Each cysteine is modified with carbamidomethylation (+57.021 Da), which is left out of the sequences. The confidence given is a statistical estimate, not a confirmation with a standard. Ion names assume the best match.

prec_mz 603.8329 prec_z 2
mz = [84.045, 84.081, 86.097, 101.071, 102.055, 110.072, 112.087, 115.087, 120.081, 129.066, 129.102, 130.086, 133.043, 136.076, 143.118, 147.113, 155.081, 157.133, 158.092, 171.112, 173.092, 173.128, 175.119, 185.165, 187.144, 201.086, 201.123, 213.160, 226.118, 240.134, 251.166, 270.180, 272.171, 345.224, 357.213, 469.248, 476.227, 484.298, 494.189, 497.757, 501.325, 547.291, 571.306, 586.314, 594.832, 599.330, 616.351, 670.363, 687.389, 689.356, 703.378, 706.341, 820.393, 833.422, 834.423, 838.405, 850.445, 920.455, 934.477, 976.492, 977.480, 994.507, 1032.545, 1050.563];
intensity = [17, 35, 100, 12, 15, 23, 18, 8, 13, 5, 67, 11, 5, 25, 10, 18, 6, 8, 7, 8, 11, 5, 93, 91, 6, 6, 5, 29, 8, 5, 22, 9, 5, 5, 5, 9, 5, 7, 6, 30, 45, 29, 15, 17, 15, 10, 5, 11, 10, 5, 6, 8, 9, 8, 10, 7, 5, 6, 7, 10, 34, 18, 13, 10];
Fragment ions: 86.097 is L/I immonium | 175.119 is y1 | 185.165 is a2 | 501.325 is y4 | 977.480 is y9-NH3 | 497.757 is y9++ | 213.160 is b2 | 547.291 is y10++ | 136.076 is Y immonium | 994.507 is y9 | 112.087 is R-NH3 immonium | 594.832 is prec-H2O++ | 1032.545 is b10 | 670.363 is y6-NH3 | 599.330 is y5-NH3 | 143.118 is int AV-CO | 976.492 is y9-H2O | 687.389 is y6 | 270.180 is b3 | 469.248 is y8++ | 706.341 is b7 | 833.422 is y7-NH3 | 171.112 is int AV | 484.298 is y4-NH3 | 158.092 is y1-NH3 | 920.455 is y8-NH3 | 616.351 is y5 | 357.213 is b4 | 850.445 is y7
Match: LVGSYADAVRR (99%)
Molecular formula: C52H87N17O16; Mass error: -0.4 ppm; Intensity explained: 61%; Bond coverage: 8 of 10; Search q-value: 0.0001; Precursor neutral mass: 1205.651 Da; Order not shown by the fragments: A8-R10

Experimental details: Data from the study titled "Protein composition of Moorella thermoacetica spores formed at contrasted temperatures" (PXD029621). Sampled organism(s): Moorella thermoacetica ATCC 39073. The proteins underwent trypsin digestion. The instrument in this experiment was Exactive Plus; ions were fragmented by HCD.